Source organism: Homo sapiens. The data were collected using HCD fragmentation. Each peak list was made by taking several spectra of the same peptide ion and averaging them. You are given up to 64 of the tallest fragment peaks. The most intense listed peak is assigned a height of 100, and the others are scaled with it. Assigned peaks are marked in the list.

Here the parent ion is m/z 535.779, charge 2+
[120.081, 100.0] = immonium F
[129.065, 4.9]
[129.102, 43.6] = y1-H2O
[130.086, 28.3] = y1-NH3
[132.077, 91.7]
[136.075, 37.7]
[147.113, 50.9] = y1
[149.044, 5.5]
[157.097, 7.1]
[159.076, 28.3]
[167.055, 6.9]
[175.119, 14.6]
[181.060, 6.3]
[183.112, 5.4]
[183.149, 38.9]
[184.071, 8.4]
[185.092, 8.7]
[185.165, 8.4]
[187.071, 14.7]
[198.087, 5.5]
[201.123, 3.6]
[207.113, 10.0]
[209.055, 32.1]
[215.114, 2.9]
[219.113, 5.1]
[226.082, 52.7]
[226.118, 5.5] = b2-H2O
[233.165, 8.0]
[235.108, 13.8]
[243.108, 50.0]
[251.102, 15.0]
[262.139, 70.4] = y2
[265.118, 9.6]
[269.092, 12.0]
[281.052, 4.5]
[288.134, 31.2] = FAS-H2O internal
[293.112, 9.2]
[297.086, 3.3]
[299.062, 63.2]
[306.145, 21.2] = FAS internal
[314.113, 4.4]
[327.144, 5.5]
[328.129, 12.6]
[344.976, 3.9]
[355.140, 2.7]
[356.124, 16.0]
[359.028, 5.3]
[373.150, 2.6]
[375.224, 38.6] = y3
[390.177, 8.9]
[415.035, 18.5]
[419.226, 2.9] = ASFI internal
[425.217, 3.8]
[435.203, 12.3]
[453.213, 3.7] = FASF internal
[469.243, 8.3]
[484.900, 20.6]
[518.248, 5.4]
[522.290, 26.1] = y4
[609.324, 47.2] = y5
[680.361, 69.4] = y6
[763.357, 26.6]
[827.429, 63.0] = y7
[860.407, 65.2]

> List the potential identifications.
DKFASFIDK
Assignment confidence: high, 99%